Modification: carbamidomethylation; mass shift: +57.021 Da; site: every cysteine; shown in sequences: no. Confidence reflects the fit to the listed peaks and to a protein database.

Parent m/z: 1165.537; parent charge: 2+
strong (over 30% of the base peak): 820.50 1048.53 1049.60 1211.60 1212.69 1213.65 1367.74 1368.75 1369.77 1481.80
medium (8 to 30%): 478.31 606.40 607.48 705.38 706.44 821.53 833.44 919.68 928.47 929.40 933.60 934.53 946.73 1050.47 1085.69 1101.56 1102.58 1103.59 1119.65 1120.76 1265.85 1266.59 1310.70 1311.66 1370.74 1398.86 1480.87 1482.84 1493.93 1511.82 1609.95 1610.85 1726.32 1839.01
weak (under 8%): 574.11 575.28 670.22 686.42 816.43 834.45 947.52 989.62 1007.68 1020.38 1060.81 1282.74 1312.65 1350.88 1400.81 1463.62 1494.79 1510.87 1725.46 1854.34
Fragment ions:
  1211.60 y10
  1367.74 y12
  1048.53 y9
  820.50 y7
  821.53 y7 M+1
  933.60 y8
  705.38 y6
  1480.87 y13
  1119.65 b10
  833.44 b7-NH3
  1102.58 b10-NH3
  934.53 y8 M+1
  1310.70 y11
  1120.76 b10 M+1
  606.40 y5
  1610.85 y14 M+1
  1101.56 b10-H2O
  1609.95 y14
  478.31 y4
  706.44 y6 M+1
  919.68 y16++
  834.45 b7-NH3 M+1
  1282.74 b11
  1510.87 b13
Best match: IYSENNELGVYDIDVQSDEK [almost certain, 99%]
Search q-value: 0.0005
Protein's organism: Mesomycoplasma hyopneumoniae

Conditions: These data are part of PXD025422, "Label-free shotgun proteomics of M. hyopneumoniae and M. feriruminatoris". Organisms in this study: Mesomycoplasma hyopneumoniae 232 and Mycoplasma feriruminatoris. Recorded for this sample: strain: 232; material: cells; medium: Hayflick medium without glucose with 0.5% sodium pyruvate; time: 48 h growth. Digested with trypsin. Setup: LTQ Orbitrap Velos, CID. Fragments were measured at unit resolution, so match them within 0.5 m/z.